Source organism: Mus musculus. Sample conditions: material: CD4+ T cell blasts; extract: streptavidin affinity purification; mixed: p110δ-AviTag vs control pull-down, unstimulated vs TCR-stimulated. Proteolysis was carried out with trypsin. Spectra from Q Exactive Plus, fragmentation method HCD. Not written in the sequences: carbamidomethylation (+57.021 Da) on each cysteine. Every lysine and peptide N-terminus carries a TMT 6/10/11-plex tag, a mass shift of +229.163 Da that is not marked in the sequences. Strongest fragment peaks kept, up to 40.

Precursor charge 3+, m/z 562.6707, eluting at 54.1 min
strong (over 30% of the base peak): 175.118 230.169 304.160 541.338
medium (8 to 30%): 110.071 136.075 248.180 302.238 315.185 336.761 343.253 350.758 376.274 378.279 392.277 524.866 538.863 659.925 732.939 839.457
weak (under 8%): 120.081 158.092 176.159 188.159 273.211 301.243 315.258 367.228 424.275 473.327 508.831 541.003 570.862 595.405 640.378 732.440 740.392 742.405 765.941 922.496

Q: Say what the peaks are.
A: 175.118: y1 +R | 304.160: y2 +E | 742.405: y6 | 839.457: y7 +P | 343.253: b1 +L | 350.758: b2 2+ +K | 424.275: b3 2+ +M(ox) | 570.862: b6 2+ +PPV | 158.092: y1-NH3 | 922.496: y8-CH4SO | 315.258: a1 | 541.338: p-CH4SO 3+ | 230.169: whole tag

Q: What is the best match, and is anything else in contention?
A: LKM(ox)PPVLEER, almost certain, 99%

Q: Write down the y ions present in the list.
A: y1, y2, y6 and y7.

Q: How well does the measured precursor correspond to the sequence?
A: Error in ppm: -2.9 (calculated m/z 562.6723).